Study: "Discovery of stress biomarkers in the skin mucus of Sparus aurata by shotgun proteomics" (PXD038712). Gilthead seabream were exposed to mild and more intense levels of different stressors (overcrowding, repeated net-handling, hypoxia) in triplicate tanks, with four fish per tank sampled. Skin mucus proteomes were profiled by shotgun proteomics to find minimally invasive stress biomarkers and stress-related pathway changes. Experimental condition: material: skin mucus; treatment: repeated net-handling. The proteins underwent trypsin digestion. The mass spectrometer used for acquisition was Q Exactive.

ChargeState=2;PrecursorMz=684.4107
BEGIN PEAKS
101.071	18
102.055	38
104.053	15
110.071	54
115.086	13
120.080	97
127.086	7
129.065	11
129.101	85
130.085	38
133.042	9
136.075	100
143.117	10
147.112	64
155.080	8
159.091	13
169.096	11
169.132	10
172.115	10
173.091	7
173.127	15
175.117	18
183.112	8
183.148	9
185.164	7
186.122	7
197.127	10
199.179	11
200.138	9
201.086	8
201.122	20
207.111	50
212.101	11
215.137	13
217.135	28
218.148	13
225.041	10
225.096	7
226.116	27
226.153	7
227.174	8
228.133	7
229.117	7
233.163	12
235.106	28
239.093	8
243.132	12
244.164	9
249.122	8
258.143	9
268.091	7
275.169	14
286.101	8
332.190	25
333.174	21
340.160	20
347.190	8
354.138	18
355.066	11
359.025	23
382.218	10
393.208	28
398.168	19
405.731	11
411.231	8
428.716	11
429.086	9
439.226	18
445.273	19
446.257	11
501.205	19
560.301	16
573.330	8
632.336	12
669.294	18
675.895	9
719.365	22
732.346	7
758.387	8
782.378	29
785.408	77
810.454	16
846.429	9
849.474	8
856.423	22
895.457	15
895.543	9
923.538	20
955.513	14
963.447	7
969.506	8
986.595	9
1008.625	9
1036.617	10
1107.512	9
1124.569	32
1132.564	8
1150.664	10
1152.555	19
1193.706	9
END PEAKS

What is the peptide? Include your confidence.
PQRPFLAILGGAK, confident

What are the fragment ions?
120.080  F immonium
129.101  y1-H2O
147.112  y1
130.085  y1-NH3
226.116  b2
332.190  y4
923.538  b8
201.122  y2-NH3
445.273  y5
101.071  Q immonium
810.454  b7
275.169  y3
218.148  y2
405.731  b7²⁺
1150.664  b11
382.218  b3
1036.617  b9
1008.625  a9
895.543  a8
200.138  y2-H2O
258.143  y3-NH3
675.895  prec-NH3²⁺
986.595  y10
228.133  int(LGG)